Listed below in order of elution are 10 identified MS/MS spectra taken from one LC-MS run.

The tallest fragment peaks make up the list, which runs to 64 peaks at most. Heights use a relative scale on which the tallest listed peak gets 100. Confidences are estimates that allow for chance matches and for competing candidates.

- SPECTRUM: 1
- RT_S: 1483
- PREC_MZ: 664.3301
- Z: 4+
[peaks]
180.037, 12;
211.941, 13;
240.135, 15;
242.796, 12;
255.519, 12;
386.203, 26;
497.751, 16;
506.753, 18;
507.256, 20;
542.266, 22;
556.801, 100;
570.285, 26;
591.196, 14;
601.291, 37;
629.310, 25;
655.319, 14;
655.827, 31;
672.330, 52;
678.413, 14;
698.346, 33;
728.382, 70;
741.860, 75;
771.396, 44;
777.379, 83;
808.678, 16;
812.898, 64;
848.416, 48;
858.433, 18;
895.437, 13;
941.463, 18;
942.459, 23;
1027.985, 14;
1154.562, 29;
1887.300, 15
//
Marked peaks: 570.285: y11++, 698.346: y14++ +GAQ, 741.860: y15++ +S, 777.379: y16++ +A, 812.898: y17++ +A, 542.266: y17+++, 848.416: y18++ +A, 942.459: y20++ +ST, 672.330: b6, 771.396: b7 +V, 386.203: b7++, 858.433: b8 +S, 941.463: b9-H2O, 506.753: b10-H2O++, 507.256: b10-H2O++ iso1
Best candidate: RLESEGVSTAAASGAQHAGGVEGSNRR, 0.90
Formula: C105H176N40O41; Explained intensity: 55%; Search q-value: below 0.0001; Stretches of unproven order: R1-G6, G14-Q16, H17-R27

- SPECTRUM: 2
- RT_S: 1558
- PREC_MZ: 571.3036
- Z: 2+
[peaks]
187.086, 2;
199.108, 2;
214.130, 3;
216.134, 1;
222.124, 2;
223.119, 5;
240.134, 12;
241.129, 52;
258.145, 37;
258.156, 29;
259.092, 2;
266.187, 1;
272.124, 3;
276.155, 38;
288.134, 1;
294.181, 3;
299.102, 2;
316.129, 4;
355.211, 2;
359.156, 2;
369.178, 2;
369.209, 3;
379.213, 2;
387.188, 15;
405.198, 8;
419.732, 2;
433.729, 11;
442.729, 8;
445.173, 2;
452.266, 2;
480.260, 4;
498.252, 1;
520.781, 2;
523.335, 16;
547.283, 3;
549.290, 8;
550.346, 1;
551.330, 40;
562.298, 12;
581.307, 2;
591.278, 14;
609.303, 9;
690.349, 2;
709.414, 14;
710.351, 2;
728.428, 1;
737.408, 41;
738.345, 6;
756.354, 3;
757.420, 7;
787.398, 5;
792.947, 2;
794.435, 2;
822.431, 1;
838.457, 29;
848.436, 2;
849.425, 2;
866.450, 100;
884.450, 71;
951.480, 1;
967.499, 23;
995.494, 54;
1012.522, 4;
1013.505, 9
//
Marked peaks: 276.155: y2 +EK, 405.198: y3 +E, 591.278: y4 +W, 690.349: y5 +V, 787.398: y6 +P, 884.450: y7 +P, 442.729: y7++, 520.781: y8++ +R, 258.156: b2 +TR, 355.211: b3 +P, 452.266: b4 +P, 551.330: b5 +V, 737.408: b6 +W, 369.209: b6++, 866.450: b7 +E, 433.729: b7++, 995.494: b8 +E, 498.252: b8++, 258.145: y2-H2O, 387.188: y3-H2O, 241.129: b2-NH3, 848.436: b7-H2O, 849.425: b7-NH3, 523.335: a5, 709.414: a6, 838.457: a7, 967.499: a8, 562.298: parent-H2O++, 259.092: int(EE), 288.134: int(WE-CO), 294.181: int(PPV), 316.129: int(WE), 445.173: int(WEE), 480.260: int(PPVW), 609.303: int(PPVWE), 738.345: int(PPVWEE)
Best candidate: TRPPVWEEK, 0.99
Formula: C52H80N14O15; Explained intensity: 88%; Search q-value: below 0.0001; Stretches of unproven order: none

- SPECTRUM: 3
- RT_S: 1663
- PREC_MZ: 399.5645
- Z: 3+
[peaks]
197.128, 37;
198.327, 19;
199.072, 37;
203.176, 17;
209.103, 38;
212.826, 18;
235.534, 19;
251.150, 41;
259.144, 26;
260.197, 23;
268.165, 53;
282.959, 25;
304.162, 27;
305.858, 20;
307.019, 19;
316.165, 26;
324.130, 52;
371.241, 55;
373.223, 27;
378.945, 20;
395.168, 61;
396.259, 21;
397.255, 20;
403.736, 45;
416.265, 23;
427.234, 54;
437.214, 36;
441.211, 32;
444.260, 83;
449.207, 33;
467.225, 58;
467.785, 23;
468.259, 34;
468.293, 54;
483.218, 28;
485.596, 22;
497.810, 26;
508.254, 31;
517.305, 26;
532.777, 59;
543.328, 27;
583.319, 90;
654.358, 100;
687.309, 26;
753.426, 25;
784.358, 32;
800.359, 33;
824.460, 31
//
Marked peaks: 260.197: y2 +IK, 397.255: y3 +H, 468.293: y4 +A, 583.319: y5 +D, 654.358: y6 +A, 753.426: y7 +V, 824.460: y8 +A, 373.223: b3 +KFP, 444.260: b4 +A, 543.328: b5 +V, 259.144: b2-NH3, 427.234: b4-NH3, 416.265: a4, 268.165: int(PAV), 316.165: int(FPA), 324.130: int(DAH), 395.168: int(ADAH), 437.214: int(DAHI)
Best candidate: KFPAVADAHIK, 0.99
Formula: C56H89N15O14; Explained intensity: 47%; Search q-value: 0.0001; Stretches of unproven order: K1-P3, I10-K11

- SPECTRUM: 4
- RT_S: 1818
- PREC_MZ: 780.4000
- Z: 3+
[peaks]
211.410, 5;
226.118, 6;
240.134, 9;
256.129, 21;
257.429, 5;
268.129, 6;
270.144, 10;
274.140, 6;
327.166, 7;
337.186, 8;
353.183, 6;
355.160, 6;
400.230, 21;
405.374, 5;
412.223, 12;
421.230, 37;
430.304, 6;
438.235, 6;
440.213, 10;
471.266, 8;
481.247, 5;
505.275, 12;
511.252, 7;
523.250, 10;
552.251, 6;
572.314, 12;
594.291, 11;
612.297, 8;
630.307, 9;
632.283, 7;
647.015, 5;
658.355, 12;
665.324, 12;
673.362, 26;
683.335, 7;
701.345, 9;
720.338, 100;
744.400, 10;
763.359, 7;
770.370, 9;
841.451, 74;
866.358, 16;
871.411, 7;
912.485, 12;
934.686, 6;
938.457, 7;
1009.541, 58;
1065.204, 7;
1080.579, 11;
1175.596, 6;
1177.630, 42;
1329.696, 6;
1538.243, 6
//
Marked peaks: 400.230: y4, 471.266: y5 +A, 572.314: y6 +T, 673.362: y7 +T, 337.186: y7++, 744.400: y8 +A, 841.451: y9 +P, 421.230: y9++, 912.485: y10 +A, 1009.541: y11 +P, 505.275: y11++, 1080.579: y12 +A, 1177.630: y13 +P, 274.140: b3 +SSV, 630.307: b7, 412.223: y9-H2O++, 256.129: b3-H2O, 353.183: b4-H2O, 440.213: b5-H2O, 612.297: b7-H2O, 226.118: int(PAG), 240.134: int(APA), 270.144: int(TPA), 438.235: int(PAPAT)
Best candidate: SSVPSTATTAASTPAPAPATTAPAGR, 0.90
Formula: C98H163N29O37; Explained intensity: 58%; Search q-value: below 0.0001; Stretches of unproven order: S1-V3, P4-A7, T8-T13, P23-R26

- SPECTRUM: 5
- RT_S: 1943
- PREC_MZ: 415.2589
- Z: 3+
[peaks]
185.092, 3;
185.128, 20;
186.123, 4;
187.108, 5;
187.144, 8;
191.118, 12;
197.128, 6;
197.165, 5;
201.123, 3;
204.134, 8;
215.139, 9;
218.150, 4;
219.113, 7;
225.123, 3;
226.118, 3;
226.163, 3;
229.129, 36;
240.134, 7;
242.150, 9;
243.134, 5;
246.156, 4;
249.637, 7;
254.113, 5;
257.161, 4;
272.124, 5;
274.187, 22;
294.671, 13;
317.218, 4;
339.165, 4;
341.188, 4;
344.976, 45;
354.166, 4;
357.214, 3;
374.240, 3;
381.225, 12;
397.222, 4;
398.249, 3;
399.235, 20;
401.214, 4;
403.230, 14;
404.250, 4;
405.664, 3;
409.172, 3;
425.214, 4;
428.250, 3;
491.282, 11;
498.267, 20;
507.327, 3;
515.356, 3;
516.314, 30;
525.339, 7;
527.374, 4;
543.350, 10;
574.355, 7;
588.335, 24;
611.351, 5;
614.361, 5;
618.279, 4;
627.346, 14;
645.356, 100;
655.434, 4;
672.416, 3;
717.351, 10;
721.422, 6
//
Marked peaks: 204.134: y2 +GK, 317.218: y3 +L, 404.250: y4 +S, 491.282: y5 +S, 588.335: y6 +P, 294.671: y6++, 543.350: b5, 186.123: y2-H2O, 187.108: y2-NH3, 525.339: b5-H2O, 515.356: a5
Best candidate: KIISTLPSSLGK, 0.90
Formula: C56H102N14O17; Explained intensity: 15%; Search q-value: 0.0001; Stretches of unproven order: K1-T5, G11-K12

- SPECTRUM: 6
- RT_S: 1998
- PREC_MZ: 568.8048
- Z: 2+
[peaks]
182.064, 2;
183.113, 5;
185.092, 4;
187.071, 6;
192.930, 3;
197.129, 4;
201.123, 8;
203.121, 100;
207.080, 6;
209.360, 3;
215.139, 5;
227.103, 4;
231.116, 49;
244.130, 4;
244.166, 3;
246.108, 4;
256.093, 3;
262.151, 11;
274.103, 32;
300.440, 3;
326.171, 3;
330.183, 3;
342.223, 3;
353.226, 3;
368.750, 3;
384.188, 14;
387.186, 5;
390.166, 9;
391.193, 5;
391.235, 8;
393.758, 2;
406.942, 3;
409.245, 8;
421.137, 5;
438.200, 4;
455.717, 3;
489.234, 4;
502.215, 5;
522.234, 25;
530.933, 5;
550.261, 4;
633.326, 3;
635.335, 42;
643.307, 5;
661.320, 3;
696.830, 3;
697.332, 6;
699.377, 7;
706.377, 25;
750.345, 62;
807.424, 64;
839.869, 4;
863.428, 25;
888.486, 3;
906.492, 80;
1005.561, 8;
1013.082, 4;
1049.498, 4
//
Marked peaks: 409.245: y3 +YVK, 635.335: y5 +PE, 706.377: y6 +A, 807.424: y7 +T, 906.492: y8 +V, 1005.561: y9 +V, 231.116: b2 +MV, 330.183: b3 +V, 391.235: y3-H2O, 888.486: y8-H2O, 203.121: a2, 183.113: int(VT-H2O), 201.123: int(VT), 227.103: int(PE), 390.166: int(PEY), 489.234: int(PEYV)
Best candidate: MVVTAPEYVK, 0.99
Formula: C52H85N11O15S; Explained intensity: 57%; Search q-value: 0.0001; Stretches of unproven order: P6-E7, Y8-K10
Another precursor seems to contribute: SGEIDIMESR, 2+, precursor 568.77. Ions: 262.151: y2, 274.103: b3, 387.186: b4, 391.193: y3, 502.215: b5, 522.234: y4, 750.345: y6, 863.428: y7, 1049.498: y9

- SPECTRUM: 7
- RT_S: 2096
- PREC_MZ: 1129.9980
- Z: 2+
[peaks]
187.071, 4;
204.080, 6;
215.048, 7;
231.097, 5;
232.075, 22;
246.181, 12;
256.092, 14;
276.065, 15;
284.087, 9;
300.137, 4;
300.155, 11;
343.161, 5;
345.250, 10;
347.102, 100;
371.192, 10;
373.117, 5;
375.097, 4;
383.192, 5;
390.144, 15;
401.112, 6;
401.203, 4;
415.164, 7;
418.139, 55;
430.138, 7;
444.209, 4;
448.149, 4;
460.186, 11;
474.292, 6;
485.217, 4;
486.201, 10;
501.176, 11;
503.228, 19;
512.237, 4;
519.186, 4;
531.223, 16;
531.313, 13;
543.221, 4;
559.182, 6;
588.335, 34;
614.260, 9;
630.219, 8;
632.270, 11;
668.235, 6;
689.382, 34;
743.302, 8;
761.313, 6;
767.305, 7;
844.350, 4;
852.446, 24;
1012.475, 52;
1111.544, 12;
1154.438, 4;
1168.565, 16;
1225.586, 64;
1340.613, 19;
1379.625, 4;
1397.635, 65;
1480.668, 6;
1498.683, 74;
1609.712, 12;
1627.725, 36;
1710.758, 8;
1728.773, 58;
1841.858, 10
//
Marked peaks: 246.181: y2 +VK, 345.250: y3 +V, 474.292: y4 +E, 531.313: y5 +G, 588.335: y6 +G, 689.382: y7 +T, 852.446: y8 +Y, 1012.475: y9 +C[Carbamidomethyl], 1111.544: y10 +V, 1168.565: y11 +G, 1225.586: y12 +G, 1340.613: y13 +D, 1397.635: y14 +G, 1498.683: y15 +T, 1627.725: y16 +E, 1728.773: y17 +T, 1841.858: y18 +L, 232.075: b2 +AC[Carbamidomethyl], 347.102: b3 +D, 418.139: b4 +A, 531.223: b5 +L, 632.270: b6 +T, 761.313: b7 +E, 1379.625: y14-H2O, 1480.668: y15-H2O, 1609.712: y16-H2O, 1710.758: y17-H2O, 614.260: b6-H2O, 743.302: b7-H2O, 844.350: b8-H2O, 204.080: a2, 390.144: a4, 503.228: a5, 187.071: int(DA), 231.097: int(TE), 276.065: int(C[Carbamidomethyl]D), 300.155: int(DAL), 343.161: int(GGEV), 401.203: int(DALT), 460.186: int(C[Carbamidomethyl]DAL)
Best candidate: AC[Carbamidomethyl]DALTETGDGGVC[Carbamidomethyl]YTGGEVVK, 0.99
Formula: C92H147N25O37S2; Explained intensity: 85%; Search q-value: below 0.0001; Stretches of unproven order: A1-C2, V21-K22

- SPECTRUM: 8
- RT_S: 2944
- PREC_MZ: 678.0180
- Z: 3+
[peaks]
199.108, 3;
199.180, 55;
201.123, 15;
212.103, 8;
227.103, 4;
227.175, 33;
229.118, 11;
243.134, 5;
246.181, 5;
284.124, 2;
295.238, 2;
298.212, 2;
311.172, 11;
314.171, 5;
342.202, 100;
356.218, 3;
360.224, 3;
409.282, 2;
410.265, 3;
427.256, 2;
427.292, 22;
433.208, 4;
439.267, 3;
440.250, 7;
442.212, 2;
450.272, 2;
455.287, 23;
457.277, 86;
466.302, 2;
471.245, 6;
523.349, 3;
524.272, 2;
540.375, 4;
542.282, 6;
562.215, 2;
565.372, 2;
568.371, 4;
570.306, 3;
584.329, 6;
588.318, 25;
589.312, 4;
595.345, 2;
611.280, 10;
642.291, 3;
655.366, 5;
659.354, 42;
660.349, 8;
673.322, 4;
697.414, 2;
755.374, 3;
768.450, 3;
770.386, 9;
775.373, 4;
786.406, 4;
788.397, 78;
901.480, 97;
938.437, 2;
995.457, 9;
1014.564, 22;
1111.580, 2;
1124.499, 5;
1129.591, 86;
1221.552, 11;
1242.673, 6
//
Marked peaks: 589.312: y4, 660.349: y5 +A, 775.373: y6 +D, 938.437: y7 +Y, 995.457: y8 +G, 1124.499: y9 +E, 1221.552: y10 +P, 611.280: y10++, 298.212: b3 +LAL, 595.345: b6-H2O
Best candidate: LALVESVVPEGYDAWVER, 0.90
Formula: C93H142N22O29; Explained intensity: 6%; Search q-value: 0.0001; Stretches of unproven order: L1-L3, V4-V8, W15-R18
Another precursor seems to contribute: LLDILEAMPNVK, 2+, precursor 678.38. Ions: 227.175: b2, 246.181: y2, 342.202: b3, 360.224: y3, 455.287: b4, 457.277: y4, 568.371: b5, 588.318: y5, 659.354: y6, 697.414: b6, 768.450: b7, 788.397: y7, 901.480: y8, 1014.564: y9, 1129.591: y10, 1242.673: y11

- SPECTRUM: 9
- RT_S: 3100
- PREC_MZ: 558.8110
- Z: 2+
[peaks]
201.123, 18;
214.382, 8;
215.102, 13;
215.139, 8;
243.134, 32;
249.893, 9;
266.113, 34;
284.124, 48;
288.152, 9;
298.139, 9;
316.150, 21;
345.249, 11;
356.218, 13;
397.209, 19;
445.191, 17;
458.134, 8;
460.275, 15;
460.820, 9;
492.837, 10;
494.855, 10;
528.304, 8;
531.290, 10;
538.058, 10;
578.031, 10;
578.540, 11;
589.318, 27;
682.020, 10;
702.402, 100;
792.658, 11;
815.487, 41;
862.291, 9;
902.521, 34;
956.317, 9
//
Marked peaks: 345.249: y3 +VVK, 460.275: y4 +D, 589.318: y5 +E, 702.402: y6 +I, 815.487: y7 +L, 902.521: y8 +S, 215.102: b2 +[Acetyl]-AT, 528.304: b5 +SLI, 284.124: b3-H2O, 397.209: b4-H2O, 201.123: int(SL), 215.139: int(IE-CO), 243.134: int(IE), 356.218: int(LIE)
Best candidate: [Acetyl]-ATSLIEDVVK, 0.99
Formula: C49H85N11O18; Explained intensity: 64%; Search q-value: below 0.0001; Stretches of unproven order: A1-T2, V8-K10

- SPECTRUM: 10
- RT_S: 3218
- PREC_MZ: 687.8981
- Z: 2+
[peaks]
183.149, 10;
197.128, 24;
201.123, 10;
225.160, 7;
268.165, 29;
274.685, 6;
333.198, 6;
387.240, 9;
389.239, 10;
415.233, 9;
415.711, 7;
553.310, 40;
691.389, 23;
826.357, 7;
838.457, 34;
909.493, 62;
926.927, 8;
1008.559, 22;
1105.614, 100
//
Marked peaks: 691.389: y6, 838.457: y7 +F, 909.493: y8 +A, 1008.559: y9 +V, 1105.614: y10 +P, 553.310: y10++, 197.128: int(VP), 268.165: int(PVA), 415.233: int(PVAF)
Best candidate: GLVPVAFFQALGR, 0.90
Formula: C66H103N17O15; Explained intensity: 81%; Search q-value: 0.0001; Stretches of unproven order: G1-V3, F8-R13

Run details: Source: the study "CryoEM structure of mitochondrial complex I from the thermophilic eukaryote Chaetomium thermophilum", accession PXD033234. The sample derives from Thermochaetoides thermophila. Mitochondrial complex I was purified from the thermophilic fungus Chaetomium thermophilum for a cryo-EM structure study. A single proteomic run checks the protein composition of the purified complex. Sample conditions: material: purified mitochondrial complex I. The proteins had been digested by trypsin. Spectra were recorded on Orbitrap Fusion Lumos using HCD fragmentation.